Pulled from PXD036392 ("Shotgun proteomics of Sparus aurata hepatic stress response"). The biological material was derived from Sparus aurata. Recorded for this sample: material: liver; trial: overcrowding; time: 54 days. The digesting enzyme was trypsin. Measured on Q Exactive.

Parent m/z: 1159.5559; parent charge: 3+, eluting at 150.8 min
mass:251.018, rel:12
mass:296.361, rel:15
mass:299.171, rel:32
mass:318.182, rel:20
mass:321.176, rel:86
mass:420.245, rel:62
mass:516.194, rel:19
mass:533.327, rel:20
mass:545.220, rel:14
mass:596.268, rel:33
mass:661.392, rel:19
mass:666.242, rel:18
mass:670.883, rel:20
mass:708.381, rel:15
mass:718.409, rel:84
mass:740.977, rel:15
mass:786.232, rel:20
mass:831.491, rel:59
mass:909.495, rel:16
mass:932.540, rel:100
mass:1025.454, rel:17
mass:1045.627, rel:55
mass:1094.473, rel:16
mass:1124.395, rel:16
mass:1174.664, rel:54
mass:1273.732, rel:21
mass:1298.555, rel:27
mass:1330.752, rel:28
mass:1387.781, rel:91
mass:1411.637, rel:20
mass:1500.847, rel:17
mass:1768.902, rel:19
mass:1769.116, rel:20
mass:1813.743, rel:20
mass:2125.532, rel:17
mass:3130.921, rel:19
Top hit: FGIYDIDNSSADLGDDDYLGGVELTLGQIVSSK, 0.99
Modifications: none
Molecular formula: C152H234N36O57
Calculated mass: 3475.6519 Da
Intensity explained: 78%
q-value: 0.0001
From protein: Copine-3 (CPNE1, A0A671YCU1)
Residues: 76-108
Observed mass: 3475.646 Da
Residues the ladder does not order: F1-I3, Y4-D5, I6-S9, S10-D12, G14-D17, S31-K33
Interpreted peaks:
ion	m/z
y3	321.176
y4	420.245
y5	533.327
y6	661.392
y7	718.409
y8	831.491
y9	932.540
y10	1045.627
y11	1174.664
y12	1273.732
y13	1330.752
y14	1387.781
y15	1500.847
b3	318.182
b5	596.268
b9	1025.454
b12	1298.555
b13	1411.637
b17	1813.743
b10-H2O	1094.473
int LGQ	299.171